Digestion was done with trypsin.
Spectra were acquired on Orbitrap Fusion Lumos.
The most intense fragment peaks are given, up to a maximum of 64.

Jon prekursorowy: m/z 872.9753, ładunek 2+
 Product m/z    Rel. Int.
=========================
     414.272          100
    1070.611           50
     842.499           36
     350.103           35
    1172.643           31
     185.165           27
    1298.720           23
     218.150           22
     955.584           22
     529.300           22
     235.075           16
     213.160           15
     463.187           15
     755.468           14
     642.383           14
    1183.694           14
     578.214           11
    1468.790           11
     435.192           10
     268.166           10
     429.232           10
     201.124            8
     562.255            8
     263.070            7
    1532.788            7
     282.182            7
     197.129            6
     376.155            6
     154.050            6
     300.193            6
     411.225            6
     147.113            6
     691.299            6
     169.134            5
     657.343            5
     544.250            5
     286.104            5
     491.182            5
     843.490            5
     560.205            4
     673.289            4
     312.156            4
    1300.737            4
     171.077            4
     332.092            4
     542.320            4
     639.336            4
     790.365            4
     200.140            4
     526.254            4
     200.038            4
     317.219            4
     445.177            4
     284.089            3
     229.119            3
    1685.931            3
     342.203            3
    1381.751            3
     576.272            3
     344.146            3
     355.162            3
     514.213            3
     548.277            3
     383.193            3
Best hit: VLSM(+15.99)DIDLSLLDPVAK (confident, 99%)
Monoisotopic mass: 1743.9328 Da | Matched intensity: 80% | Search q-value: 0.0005 | Order not fixed by the main ion series: V1-L2
Marked peaks: 414.272 y4, 1070.611 y10, 842.499 y8, 350.103 SM(+15.99)D internal, 185.165 a2, 1298.720 y12, 218.150 y2, 955.584 y9, 529.300 y5, 235.075 SM(+15.99) internal, 213.160 b2, 463.187 LSM(+15.99)D internal, 755.468 y7, 642.383 y6, 1183.694 y11, 1468.790 y14-CH4SO, 268.166 PVA internal, 429.232 IDLS internal, 201.124 y2-NH3, 562.255 b5, 263.070 M(+15.99)D internal, 1532.788 y14, 282.182 b3-H2O, 197.129 PV internal, 376.155 M(+15.99)DI internal, 300.193 b3, 147.113 y1, 169.134 PV-CO internal, 544.250 b5-H2O, 491.182 M(+15.99)DID internal, 312.156 DPV internal, 332.092 SM(+15.99)D-H2O internal, 790.365 b7, 200.140 y2-H2O, 317.219 y3, 229.119 DI internal, 342.203 IDL internal, 1381.751 y13-CH4SO, 344.146 DID internal, 383.193 DPVA internal